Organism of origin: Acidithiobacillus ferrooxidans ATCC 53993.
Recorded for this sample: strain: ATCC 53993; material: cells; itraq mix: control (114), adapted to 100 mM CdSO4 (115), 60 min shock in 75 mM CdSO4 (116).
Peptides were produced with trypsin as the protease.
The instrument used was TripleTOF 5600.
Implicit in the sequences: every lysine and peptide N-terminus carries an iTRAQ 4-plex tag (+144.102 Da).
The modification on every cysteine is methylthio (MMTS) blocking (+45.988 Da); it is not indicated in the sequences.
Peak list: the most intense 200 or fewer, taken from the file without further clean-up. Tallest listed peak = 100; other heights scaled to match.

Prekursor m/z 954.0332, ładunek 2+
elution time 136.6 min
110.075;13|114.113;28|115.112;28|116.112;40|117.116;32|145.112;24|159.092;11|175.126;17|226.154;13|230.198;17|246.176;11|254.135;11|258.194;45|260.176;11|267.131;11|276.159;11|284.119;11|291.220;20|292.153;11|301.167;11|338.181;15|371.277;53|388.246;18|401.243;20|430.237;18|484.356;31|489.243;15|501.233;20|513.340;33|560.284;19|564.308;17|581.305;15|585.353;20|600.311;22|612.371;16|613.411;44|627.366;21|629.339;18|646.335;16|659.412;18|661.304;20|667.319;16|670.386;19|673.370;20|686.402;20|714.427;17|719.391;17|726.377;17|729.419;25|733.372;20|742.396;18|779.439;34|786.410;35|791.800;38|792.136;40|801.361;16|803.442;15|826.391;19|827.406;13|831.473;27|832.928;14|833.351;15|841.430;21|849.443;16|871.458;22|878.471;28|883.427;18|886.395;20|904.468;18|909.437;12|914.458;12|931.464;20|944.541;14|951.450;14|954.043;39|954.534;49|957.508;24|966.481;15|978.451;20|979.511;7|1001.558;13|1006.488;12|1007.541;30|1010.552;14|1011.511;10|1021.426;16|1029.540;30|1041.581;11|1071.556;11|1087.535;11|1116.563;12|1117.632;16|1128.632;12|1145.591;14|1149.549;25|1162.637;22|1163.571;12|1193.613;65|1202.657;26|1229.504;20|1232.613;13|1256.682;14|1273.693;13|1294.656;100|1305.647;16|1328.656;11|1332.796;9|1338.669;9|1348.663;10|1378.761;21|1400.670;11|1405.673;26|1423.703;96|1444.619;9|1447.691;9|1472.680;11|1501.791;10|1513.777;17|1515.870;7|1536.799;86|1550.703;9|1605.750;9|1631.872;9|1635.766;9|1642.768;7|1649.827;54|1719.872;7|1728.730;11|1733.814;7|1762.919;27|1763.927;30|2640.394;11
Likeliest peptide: LLLETGEEVGLATVYR [very strong]
PTMs: only the fixed ones
Formula: C83[13C]3H143N20[15N]O27
Calculated monoisotopic mass: 1906.0533 Da
Precursor mass error: -0.8 ppm
Matched intensity: 31%
Source protein: Ferric uptake regulation protein (fur, Q6S374)
Residues: 45-60
Taxon: Acidithiobacillus ferrooxidans
Observed mass: 1906.052 Da
Stretches of unproven order: G6-E7, G10-V14, Y15-R16
Ions assigned: y2 338.181 | y7 779.439 | y9 1007.541 | y11 1193.613 | y12 1294.656 | y13 1423.703 | y14 1536.799 | b1 258.194 | b2 371.277 | b3 484.356 | b4 613.411 | b8 1029.540 | b9 1128.632 | y10-NH3++ 560.284 | y13-H2O 1405.673 | y15-H2O 1631.872 | a1 230.198 | a8 1001.558 | reporter ion 114.113 | reporter ion 115.112 | reporter ion 116.112 | reporter ion 117.116